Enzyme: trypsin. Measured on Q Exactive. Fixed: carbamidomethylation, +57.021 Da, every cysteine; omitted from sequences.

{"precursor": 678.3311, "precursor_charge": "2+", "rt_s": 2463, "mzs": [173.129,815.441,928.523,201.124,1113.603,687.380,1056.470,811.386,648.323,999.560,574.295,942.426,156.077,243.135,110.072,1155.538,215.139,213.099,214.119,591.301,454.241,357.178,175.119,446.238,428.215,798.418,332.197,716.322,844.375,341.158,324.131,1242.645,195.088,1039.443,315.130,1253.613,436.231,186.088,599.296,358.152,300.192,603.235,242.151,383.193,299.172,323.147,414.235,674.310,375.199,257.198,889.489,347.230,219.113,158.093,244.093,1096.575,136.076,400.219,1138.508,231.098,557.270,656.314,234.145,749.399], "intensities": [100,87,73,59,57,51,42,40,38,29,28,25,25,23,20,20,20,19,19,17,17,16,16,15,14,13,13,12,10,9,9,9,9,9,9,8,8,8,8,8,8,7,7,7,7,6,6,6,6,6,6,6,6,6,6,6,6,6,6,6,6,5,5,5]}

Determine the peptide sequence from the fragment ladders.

Precursor m/z 678.3311, charge 2+, neutral mass 1354.648 Da.

y-ion ladder, read starting at the C-terminus, from H2O plus a proton (19.018):
y1 156.077: +137.059 = H
y2 213.099: +57.022 = G
y3 341.158: +128.059 = Q
y4 454.241: +113.083 = L/I
y5 591.301: +137.060 = H
y6 648.323: +57.022 = G
y7 811.386: +163.063 = Y
y8 942.426: +131.040 = M
y9 1056.470: +114.044 = N
y10 1155.538: +99.068 = V
The whole peptide (MH+) lies 200.12 above the last y ion, matching possibly L/I + S, or T + V

b series, read from the N-terminus, starting from a proton (1.007):
b2 201.124: +200.117 = possibly L/I + S, or T + V
b3 300.192: +99.068 = V
b4 414.235: +114.043 = N

Combined: (200.117 Da)VNMYGHLQGH. These steps give only the mass of each gap. Read L as L or I.

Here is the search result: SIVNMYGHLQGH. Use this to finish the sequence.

200.117 = SI (calculated 200.116)
Peptide mass: 1354.645 Da (calculated).

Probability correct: 99%
Explained peaks: 156.077 [y1] | 213.099 [y2] | 341.158 [y3] | 454.241 [y4] | 591.301 [y5] | 648.323 [y6] | 811.386 [y7] | 942.426 [y8] | 1056.470 [y9] | 1155.538 [y10] | 201.124 [b2] | 300.192 [b3] | 414.235 [b4] | 195.088 [y2-H2O] | 323.147 [y3-H2O] | 324.131 [y3-NH3] | 436.231 [y4-H2O] | 1039.443 [y9-NH3] | 1138.508 [y10-NH3] | 173.129 [a2] | 158.093 [int QG-CO] | 186.088 [int QG] | 214.119 [int VN] | 242.151 [int LQ] | 299.172 [int LQG] | 358.152 [int YGH] | 110.072 [imm H] | 136.076 [imm Y]